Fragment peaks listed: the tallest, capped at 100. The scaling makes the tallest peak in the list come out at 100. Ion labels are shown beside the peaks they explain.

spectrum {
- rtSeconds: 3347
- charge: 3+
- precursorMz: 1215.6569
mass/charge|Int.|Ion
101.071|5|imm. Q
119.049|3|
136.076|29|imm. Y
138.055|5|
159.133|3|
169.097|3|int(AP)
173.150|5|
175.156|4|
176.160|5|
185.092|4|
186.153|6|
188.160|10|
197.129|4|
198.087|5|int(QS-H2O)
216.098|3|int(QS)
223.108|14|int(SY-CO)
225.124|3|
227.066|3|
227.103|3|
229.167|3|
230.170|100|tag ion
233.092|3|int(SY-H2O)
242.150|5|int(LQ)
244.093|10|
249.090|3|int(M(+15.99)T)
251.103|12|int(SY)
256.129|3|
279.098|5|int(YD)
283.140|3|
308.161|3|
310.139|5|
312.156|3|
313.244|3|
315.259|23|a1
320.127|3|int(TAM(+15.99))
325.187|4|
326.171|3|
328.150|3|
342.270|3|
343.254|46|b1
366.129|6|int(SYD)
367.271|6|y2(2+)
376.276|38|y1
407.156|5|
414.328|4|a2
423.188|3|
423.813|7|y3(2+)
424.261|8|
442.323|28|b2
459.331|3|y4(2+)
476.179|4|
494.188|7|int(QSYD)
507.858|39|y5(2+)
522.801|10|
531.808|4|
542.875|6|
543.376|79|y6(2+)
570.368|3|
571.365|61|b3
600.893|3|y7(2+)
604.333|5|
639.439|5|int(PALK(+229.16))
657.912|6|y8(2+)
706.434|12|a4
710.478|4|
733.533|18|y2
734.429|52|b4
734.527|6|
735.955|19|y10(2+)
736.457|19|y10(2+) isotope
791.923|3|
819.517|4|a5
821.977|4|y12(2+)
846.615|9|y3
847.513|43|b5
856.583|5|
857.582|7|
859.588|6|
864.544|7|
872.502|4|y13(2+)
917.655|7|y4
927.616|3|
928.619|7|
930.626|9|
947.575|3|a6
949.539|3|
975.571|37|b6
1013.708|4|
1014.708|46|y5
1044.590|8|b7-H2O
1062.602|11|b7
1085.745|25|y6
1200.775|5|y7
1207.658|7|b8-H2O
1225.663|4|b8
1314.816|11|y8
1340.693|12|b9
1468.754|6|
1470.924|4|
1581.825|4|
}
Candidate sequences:
1. (+229.16)-IVEYLQSYDEITAM(+15.99)TGDGVNDAPALK(+229.16)K(+229.16) (99%)
Elemental formula: C153[13C]12H265N34[15N]3O52S
Error: +6.2 ppm
Share of listed intensity explained: 80%
Bonds covered: 20 of 26
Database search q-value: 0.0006
From protein: Sarcoplasmic/endoplasmic reticulum calcium ATPase 1 (Atp2a1, Q8R429)
Residues: 687-713
Protein's organism: Mus musculus
Order not fixed by the main ion series: E10-M14, G16-D17, G18-V19

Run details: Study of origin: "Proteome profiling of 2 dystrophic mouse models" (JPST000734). The sample material stems from Mus musculus. Sample details: strain: C57BL/6 background; material: tibialis anterior muscle; health: mixed: healthy and Duchenne muscular dystrophy models; time: 16 weeks of age; multiplexed genotypes: wild type, mdx, mdx52 (3 mice each); fraction: IEF fraction 31. Digestion of the proteins employed trypsin. Spectra were recorded on Q Exactive using HCD fragmentation.